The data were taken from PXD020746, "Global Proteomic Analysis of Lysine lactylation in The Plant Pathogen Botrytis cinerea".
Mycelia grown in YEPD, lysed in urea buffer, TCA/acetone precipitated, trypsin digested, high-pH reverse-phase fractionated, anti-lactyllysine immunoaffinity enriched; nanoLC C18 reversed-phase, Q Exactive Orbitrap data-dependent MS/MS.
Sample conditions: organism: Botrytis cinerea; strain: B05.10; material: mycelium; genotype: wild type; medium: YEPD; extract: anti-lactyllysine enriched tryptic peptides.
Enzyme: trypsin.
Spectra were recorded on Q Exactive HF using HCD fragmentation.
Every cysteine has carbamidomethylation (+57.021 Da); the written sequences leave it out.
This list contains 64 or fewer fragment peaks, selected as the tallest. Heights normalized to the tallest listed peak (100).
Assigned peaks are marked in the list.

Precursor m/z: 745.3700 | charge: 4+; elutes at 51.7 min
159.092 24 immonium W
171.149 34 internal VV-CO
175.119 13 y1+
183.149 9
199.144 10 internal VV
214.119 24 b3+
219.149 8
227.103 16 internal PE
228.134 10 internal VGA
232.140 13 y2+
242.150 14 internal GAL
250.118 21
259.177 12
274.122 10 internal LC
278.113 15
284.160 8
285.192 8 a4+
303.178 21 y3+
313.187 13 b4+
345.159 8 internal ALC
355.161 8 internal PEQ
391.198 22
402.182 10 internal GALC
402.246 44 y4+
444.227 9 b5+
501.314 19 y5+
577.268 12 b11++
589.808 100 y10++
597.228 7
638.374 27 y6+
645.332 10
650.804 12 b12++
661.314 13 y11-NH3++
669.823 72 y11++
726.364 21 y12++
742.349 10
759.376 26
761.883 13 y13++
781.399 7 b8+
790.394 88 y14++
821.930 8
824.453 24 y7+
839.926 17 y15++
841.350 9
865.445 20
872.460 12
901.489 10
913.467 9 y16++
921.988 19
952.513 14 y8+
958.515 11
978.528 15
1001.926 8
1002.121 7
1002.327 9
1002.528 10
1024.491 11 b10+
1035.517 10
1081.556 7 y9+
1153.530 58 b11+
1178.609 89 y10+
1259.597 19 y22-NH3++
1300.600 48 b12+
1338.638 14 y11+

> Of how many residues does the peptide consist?
Residue count: 27.

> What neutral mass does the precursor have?
Mass (neutral) 2977.451 Da, computed as (m/z − 1.00728) × 4.

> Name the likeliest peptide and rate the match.
GGVVMISHNEEFVGALCPEQWHVVAGR
Estimated probability: 90%

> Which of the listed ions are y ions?
y1, y2, y3, y4, y5, y6, y7, y8, y9, y10, y11, y12, y13, y14, y15 and y16.